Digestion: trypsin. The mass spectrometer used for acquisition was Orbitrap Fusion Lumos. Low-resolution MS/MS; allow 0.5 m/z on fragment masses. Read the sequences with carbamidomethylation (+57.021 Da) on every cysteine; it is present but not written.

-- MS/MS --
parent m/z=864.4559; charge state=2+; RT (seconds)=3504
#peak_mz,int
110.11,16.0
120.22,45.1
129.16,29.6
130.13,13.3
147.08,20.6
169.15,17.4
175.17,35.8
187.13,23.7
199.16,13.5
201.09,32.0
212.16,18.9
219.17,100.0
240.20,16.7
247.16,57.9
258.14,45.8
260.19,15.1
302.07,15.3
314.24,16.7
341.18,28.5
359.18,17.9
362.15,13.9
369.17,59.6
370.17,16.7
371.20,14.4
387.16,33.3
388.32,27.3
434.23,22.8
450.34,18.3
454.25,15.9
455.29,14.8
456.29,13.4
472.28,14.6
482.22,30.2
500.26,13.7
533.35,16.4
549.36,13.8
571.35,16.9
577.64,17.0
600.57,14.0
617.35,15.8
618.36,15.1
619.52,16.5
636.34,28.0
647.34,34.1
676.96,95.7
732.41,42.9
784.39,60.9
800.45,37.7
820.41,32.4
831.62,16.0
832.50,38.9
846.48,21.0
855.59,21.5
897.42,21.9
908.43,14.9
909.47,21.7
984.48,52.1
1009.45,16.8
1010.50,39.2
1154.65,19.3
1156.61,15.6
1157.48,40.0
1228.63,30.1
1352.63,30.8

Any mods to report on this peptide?
Modifications to report: none.

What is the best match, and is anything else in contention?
{"FVEPTGLSIHNVSTAR": "very strong"}

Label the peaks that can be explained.
219.17 a2, 676.96 y13++, 784.39 y7, 247.16 b2, 984.48 y9, 175.17 y1, 647.34 y6, 1352.63 y13, 434.23 y4, 897.42 y8, 855.59 precursor-H2O++, 1154.65 y11, 359.18 b3-NH3, 619.52 y12-H2O++, 533.35 y5, 110.11 immonium H, 549.36 y10++